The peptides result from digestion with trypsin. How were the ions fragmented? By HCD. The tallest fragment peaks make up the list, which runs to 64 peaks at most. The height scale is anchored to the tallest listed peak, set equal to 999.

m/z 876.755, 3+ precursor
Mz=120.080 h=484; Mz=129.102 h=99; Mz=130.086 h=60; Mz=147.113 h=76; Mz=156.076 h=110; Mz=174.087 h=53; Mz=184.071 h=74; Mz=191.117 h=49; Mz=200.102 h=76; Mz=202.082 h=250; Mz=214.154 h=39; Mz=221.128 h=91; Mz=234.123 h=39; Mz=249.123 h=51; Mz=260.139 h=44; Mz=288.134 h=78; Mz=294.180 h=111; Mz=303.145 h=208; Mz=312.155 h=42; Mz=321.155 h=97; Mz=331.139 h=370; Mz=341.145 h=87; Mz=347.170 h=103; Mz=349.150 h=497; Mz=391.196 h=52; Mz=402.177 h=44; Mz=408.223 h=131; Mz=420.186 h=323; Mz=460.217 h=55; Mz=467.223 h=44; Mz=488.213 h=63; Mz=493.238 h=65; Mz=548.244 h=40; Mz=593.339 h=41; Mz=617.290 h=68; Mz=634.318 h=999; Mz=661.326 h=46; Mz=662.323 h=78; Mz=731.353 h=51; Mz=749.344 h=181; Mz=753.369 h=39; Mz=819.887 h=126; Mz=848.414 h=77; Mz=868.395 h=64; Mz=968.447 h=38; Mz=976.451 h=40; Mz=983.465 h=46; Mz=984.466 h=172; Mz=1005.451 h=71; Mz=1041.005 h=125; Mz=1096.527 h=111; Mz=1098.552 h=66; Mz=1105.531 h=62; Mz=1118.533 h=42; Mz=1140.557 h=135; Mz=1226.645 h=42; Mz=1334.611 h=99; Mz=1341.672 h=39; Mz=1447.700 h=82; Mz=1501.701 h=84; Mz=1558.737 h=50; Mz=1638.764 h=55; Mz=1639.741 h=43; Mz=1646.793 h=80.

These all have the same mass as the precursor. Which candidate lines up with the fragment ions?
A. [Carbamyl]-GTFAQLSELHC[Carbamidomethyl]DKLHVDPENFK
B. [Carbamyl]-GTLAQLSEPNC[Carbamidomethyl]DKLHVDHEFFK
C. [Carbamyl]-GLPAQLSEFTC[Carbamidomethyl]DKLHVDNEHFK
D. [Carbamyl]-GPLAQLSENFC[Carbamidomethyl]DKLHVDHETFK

[Carbamyl]-GTFAQLSELHC[Carbamidomethyl]DKLHVDPENFK, listed as A. Ion matches (b and y): 21 for A, 4 for B, 2 for C and 4 for D.

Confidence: high, 99%
Peak assignments:
* 634.318 = y5
* 349.150 = b3
* 120.080 = Imm-F
* 331.139 = b3-18
* 420.186 = b4
* 202.082 = b2
* 749.344 = y6
* 984.466 = y16^2
* 1140.557 = y19^2
* 408.223 = y3
* 819.887 = y13^2
* 1041.005 = y17^2
* 294.180 = y2
* 1096.527 = y18-17^2
* 347.170 = int FAQ
* 129.102 = y1-18
* 321.155 = a3
* 221.128 = int TF-28
* 341.145 = int PEN
* 1501.701 = y12
* 848.414 = y7
* 200.102 = int AQ
* 147.113 = y1
* 184.071 = b2-18
* 617.290 = y5-17
* 1098.552 = y9
* 493.238 = y8^2
* 488.213 = int PENF
* 130.086 = y1-17
* 1638.764 = y13
* 174.087 = a2
* 391.196 = y3-17
* 249.123 = int TF
* 661.326 = b6
* 402.177 = b4-18
* 467.223 = int SELH
* 312.155 = int VDP
* 1226.645 = y10
* 548.244 = b5
* 1341.672 = y11
* 968.447 = y8-17